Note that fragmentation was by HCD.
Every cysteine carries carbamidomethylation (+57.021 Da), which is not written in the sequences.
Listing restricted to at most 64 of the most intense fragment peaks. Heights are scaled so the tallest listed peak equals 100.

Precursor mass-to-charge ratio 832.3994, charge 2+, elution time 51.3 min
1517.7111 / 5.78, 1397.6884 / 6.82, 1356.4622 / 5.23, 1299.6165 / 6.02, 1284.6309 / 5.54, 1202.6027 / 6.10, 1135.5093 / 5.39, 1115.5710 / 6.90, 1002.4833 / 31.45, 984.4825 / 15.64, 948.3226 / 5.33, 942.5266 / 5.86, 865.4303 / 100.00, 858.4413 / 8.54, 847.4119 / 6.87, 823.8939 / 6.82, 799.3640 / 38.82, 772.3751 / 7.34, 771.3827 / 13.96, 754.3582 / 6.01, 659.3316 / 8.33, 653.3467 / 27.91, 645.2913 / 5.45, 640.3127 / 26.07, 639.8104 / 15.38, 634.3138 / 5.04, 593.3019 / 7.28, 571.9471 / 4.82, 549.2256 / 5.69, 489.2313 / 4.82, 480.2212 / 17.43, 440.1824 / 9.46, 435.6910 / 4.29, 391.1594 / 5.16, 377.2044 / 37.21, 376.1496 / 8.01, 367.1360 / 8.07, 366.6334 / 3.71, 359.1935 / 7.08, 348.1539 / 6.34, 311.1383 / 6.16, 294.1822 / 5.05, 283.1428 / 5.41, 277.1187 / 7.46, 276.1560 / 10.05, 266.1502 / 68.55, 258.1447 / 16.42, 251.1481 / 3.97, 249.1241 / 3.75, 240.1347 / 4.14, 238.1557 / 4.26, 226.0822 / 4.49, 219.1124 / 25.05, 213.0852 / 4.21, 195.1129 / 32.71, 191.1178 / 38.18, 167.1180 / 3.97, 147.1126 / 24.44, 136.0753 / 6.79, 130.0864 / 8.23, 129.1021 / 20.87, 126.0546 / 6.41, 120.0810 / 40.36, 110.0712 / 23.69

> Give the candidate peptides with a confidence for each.
AFENSLHPDYITEK (very strong)

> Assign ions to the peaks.
147.1126 [y1] | 276.1560 [y2] | 377.2044 [y3] | 653.3467 [y5] | 865.4303 [y7] | 1002.4833 [y8] | 1115.5710 [y9] | 1202.6027 [y10] | 219.1124 [b2] | 348.1539 [b3] | 549.2256 [b5] | 799.3640 [b7] | 1517.7111 [b13] | 129.1021 [y1-H2O] | 130.0864 [y1-NH3] | 258.1447 [y2-H2O] | 359.1935 [y3-H2O] | 847.4119 [y7-H2O] | 984.4825 [y8-H2O] | 593.3019 [y10-NH3^2] | 1299.6165 [y11-NH3] | 645.2913 [b6-NH3] | 191.1178 [a2] | 823.8939 [precursor-NH3^2] | 213.0852 [PD internal] | 249.1241 [FE-CO internal] | 251.1481 [LH internal] | 277.1187 [FE internal] | 376.1496 [PDY internal] | 391.1594 [FEN internal] | 489.2313 [PDYI internal] | 110.0712 [immonium H] | 120.0810 [immonium F] | 136.0753 [immonium Y]